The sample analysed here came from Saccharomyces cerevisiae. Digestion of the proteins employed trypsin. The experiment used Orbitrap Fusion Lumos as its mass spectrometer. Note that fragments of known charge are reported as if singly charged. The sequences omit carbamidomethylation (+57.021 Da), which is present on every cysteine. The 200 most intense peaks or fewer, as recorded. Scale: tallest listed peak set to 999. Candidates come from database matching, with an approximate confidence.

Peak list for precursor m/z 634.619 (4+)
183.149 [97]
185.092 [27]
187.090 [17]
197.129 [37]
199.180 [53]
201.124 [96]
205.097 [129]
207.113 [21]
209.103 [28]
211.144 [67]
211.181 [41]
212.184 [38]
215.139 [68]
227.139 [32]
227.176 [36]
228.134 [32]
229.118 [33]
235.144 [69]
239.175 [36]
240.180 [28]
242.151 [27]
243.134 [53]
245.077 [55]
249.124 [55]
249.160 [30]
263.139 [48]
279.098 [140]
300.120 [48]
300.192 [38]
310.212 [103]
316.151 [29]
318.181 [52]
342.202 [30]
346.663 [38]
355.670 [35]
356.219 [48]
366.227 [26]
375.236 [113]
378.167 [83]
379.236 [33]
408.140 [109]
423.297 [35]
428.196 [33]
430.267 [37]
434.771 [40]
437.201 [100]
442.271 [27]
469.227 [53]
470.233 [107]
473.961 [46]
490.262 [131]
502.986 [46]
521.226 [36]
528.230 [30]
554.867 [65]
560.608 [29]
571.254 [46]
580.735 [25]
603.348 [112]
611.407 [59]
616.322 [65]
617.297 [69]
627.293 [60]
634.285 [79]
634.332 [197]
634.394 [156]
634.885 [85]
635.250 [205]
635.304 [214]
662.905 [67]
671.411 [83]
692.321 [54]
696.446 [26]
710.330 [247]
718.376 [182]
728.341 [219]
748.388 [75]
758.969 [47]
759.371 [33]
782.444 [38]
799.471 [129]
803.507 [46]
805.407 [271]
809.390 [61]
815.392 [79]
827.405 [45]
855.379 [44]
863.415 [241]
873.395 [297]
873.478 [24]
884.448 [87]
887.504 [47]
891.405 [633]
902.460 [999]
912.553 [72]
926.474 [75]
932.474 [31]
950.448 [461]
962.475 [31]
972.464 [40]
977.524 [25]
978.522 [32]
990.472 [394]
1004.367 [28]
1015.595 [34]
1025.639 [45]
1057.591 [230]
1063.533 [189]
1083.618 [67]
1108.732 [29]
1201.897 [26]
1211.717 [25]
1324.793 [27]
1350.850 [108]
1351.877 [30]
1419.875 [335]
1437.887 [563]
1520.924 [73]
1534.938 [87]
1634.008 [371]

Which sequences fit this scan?
LPVIKPLPLHLESPVPSDIDISR (0.99)

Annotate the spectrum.
902.460,y8+
1437.887,b13+
1634.008,b15+
1419.875,b13-H2O+
805.407,y7+
718.376,y6+
490.262,y4+
375.236,y3+
603.348,y5+
1350.850,b12+
310.212,b3+
183.149,a2+
1534.938,b14+
884.448,y8-H2O+
211.144,b2+
554.867,b10++
611.407,b11++
300.120,PSD internal
758.969,b14-H2O++
423.297,b4+
528.230,PSDID internal
342.202,IDI internal
1108.732,b10+
316.151,SDI internal

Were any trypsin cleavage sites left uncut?
It has none.

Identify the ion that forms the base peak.
m/z 902.460 is labelled y8+, which refers to the last 8 residues (PSDIDISR), charge 1+.

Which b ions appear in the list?
b2, b3, b4, b10, b11, b12, b13, b14 and b15.